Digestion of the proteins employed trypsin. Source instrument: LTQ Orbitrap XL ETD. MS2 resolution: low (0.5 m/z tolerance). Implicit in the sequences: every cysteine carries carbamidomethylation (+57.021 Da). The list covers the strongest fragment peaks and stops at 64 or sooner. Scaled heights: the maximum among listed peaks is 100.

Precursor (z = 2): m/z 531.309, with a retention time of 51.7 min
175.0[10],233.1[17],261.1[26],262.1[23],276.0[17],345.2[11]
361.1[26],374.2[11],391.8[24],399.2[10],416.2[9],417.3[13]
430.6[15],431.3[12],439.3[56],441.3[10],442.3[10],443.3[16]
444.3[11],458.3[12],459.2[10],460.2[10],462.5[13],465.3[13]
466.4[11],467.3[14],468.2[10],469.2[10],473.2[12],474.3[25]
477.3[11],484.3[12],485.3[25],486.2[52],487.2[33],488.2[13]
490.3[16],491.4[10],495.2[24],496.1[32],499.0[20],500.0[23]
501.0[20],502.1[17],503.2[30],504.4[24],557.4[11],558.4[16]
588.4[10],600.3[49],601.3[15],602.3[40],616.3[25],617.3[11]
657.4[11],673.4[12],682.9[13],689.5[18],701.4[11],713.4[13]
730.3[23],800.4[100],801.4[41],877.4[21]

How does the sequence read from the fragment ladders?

The precursor at m/z 531.309, charge 2+, has a neutral mass of 1060.603 Da.

Here is the y series, read from the C-terminus and starting from water plus a proton (19.018):
y1 175.0: +156.0 = R
y2 262.1: +87.1 = S
y3 361.1: +99.0 = V
y4 474.3: +113.2 = L/I
y5 602.3: +128.0 = K/Q
y6 730.3: +128.0 = K/Q
y7 877.4: +147.1 = F
From the final y ion to the full peptide (MH+): 184.2 = possibly A + L/I, or P + S

Beginning at a proton (1.007), read the b ions from the N-terminus:
b? 588.4: +587.4 = an open gap
b? 701.4: +113.0 = L/I
b? 800.4: +99.0 = V
Delta (MH+ - H2O - last b): 243.2 = possibly D + K/Q, or E + N, or G + W, or R + S

These singly charged ions give only part of the sequence: [gap 184.2]F(K/Q)(K/Q)LVSR. L stands for leucine or isoleucine, which have the same mass.

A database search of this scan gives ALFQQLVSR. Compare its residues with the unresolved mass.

184.2: AL, 184.121 by calculation
Whole peptide: calculated 1060.603 Da, measured 1060.603.

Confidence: 99%
What each peak is: 175.0: y1; 262.1: y2; 361.1: y3; 439.3: y7²⁺; 474.3: y4; 496.1: y8²⁺; 588.4: b5; 602.3: y5; 701.4: b6; 730.3: y6; 800.4: b7; 801.4: b7 iso1; 877.4: y7